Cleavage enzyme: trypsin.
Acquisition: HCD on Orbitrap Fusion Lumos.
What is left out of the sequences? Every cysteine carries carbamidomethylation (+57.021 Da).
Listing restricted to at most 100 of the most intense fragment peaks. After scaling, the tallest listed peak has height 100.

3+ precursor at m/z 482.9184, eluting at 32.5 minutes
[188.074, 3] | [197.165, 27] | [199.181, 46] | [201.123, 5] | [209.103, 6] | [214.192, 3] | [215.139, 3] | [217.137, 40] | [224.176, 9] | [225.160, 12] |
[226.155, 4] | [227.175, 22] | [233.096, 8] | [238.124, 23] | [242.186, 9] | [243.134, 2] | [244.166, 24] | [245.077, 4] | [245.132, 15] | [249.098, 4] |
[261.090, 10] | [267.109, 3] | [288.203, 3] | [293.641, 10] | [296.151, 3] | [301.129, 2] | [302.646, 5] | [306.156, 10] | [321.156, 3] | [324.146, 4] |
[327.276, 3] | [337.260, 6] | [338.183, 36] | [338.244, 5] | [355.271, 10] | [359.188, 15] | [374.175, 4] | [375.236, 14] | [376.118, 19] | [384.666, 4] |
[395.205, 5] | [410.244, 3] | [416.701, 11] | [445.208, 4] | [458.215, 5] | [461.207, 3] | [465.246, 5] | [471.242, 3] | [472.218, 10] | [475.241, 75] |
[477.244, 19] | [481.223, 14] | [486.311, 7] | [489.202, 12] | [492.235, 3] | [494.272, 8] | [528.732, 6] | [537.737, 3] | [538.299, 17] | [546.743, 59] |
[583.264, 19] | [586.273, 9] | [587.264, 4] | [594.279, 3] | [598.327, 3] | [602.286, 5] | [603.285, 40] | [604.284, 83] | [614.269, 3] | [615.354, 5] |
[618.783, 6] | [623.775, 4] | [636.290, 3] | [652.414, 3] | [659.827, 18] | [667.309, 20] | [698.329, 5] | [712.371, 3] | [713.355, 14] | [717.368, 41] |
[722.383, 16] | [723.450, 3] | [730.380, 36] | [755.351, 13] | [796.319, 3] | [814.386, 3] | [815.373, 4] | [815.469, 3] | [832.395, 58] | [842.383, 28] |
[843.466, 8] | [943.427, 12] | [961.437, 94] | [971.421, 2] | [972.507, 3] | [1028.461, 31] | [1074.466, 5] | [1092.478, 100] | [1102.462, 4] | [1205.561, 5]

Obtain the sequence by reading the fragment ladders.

The neutral mass of the precursor (m/z 482.9184, 3+) is 1445.733 Da.

Take water plus a proton (19.018) as the start and read the y series from the C-terminus:
y2 338.183: +319.165 = maybe R + Y; order not shown
y3 475.241: +137.058 = H
y4 604.284: +129.043 = E
y5 717.368: +113.084 = L/I
y6 832.395: +115.027 = D
y7 961.437: +129.042 = E
y8 1092.478: +131.041 = M
y9 1205.561: +113.083 = L/I
Subtracting the last y ion from MH+: 241.18 = maybe K + L/I; order not shown

b series, N-terminal end first, starting from the mass of a proton (1.007):
b2 242.186: +241.179 = maybe K + L/I; order not shown
b3 355.271: +113.085 = L/I
b4 486.311: +131.040 = M
b5 615.354: +129.043 = E
b6 730.380: +115.026 = D
b7 843.466: +113.086 = L/I
b8 972.507: +129.041 = E
Interval from the last b ion to the full peptide (MH+ less H2O): 456.22 = a gap, not read here

Putting the steps together: [gap 241.179]LMEDLEH[gap 319.165]. This is not a full sequence. L is written for L/I.

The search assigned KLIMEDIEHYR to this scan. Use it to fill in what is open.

The gap of 241.179 is KL, calculated 241.179.
The gap of 319.165 is YR, calculated 319.164.
Whole peptide: calculated 1445.734 Da, measured 1445.733.

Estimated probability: 0.99
Assigned peaks: 338.18 = y2 | 475.24 = y3 | 238.12 = y3++ | 604.28 = y4 | 302.65 = y4++ | 717.37 = y5 | 359.19 = y5++ | 832.40 = y6 | 416.70 = y6++ | 961.44 = y7 | 481.22 = y7++ | 1092.48 = y8 | 546.74 = y8++ | 1205.56 = y9 | 603.29 = y9++ | 659.83 = y10++ | 242.19 = b2 | 355.27 = b3 | 486.31 = b4 | 615.35 = b5 | 730.38 = b6 | 843.47 = b7 | 972.51 = b8 | 321.16 = y2-NH3 | 458.22 = y3-NH3 | 586.27 = y4-H2O | 293.64 = y4-H2O++ | 814.39 = y6-H2O | 815.37 = y6-NH3 | 943.43 = y7-H2O | 472.22 = y7-H2O++ | 1074.47 = y8-H2O | 537.74 = y8-H2O++ | 594.28 = y9-H2O++ | 224.18 = b2-H2O | 225.16 = b2-NH3 | 337.26 = b3-H2O | 338.24 = b3-NH3 | 598.33 = b5-NH3 | 712.37 = b6-H2O | 713.36 = b6-NH3 | 214.19 = a2 | 327.28 = a3 | 815.47 = a7 | 477.24 = p-NH3+++ | 199.18 = int LI-CO | 215.14 = int IE-CO | 217.14 = int IM-CO | 227.18 = int LI | 233.10 = int ME-CO | 243.13 = int IE | 245.08 = int ED | 245.13 = int IM | 249.10 = int EH-H2O | 261.09 = int ME | 267.11 = int EH | 301.13 = int HY | 374.18 = int IME | 376.12 = int MED | 489.20 = int IMED